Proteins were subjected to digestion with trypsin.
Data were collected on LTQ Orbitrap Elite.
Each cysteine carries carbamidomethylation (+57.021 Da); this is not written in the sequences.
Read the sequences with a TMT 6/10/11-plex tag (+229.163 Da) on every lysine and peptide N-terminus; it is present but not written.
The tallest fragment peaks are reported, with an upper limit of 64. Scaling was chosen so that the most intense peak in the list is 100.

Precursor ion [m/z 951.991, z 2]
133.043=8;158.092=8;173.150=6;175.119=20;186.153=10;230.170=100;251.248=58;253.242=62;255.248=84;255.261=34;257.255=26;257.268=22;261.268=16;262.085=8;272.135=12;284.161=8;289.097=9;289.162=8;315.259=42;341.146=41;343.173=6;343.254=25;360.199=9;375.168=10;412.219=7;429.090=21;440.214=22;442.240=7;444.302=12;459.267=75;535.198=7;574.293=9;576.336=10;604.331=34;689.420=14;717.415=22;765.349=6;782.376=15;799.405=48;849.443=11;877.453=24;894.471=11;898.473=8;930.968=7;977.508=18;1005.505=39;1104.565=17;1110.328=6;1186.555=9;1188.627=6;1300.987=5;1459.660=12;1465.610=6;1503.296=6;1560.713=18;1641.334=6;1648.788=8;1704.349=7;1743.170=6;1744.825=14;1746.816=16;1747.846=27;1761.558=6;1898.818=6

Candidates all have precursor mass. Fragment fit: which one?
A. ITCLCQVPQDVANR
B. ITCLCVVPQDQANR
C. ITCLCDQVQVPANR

Choice A (ITCLCQVPQDVANR).

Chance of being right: 0.99
Ions assigned: immonium C(cam) = 133.04, y1-17 = 158.09, y1 = 175.12, cleaved tag = 230.17, y2-17 = 272.14, y2 = 289.16, a1 = 315.26, int. PQD = 341.15, y3-17 = 343.17, b1 = 343.25, y3 = 360.20, int. TCL = 375.17, int. VPQD = 440.21, y4-17 = 442.24, b2 = 444.30, y4 = 459.27, int. TCLC = 535.20, y5 = 574.29, a3 = 576.34, b3 = 604.33, a4 = 689.42, b4 = 717.42, y7-17 = 782.38, y7 = 799.41, b5 = 877.45, y8 = 898.47, a6 = 977.51, b6 = 1005.51, b7 = 1104.57, y10 = 1186.56, y13 = 1560.71